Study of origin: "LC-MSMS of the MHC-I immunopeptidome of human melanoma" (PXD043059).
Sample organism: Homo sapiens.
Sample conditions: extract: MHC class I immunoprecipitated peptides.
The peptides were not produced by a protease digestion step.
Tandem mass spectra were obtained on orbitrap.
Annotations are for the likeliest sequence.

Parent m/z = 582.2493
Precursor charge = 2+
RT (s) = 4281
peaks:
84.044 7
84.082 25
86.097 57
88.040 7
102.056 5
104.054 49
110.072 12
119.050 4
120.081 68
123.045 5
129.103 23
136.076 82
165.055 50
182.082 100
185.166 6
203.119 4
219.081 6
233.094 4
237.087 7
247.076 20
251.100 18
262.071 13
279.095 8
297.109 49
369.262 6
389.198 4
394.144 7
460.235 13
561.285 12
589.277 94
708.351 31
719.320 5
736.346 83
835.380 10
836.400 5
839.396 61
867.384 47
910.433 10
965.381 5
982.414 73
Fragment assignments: 182.082 (y_1 +Y), 297.109 (y_2 +D), 389.198 (b_3 +RTM), 460.235 (b_4 +A), 589.277 (b_5 +E), 736.346 (b_6 +F), 867.384 (b_7 +M), 982.414 (b_8 +D), 279.095 (y_2-H2O), 719.320 (b_6-NH3), 965.381 (b_8-NH3), 561.285 (a_5), 708.351 (a_6), 839.396 (a_7), 219.081 (MD-CO internal), 233.094 (TM internal), 247.076 (MD internal), 394.144 (FMD internal), 84.044 (immonium E-H2O), 88.040 (immonium D), 102.056 (immonium E), 104.054 (immonium M), 120.081 (immonium F), 136.076 (immonium Y)
Peptide matches:
1. RTMAEFMDY [99%]
Modifications: none
Chemical formula: C50H74N12O16S2
Calculated mass: 1162.4787 Da
Backbone bonds with an ion: 6 of 8
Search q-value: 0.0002
Protein: A-kinase-interacting protein 1 (AKIP1, Q9NQ31)
Residues: 87-95
Protein's organism: Homo sapiens
Neutral mass: 1162.484 Da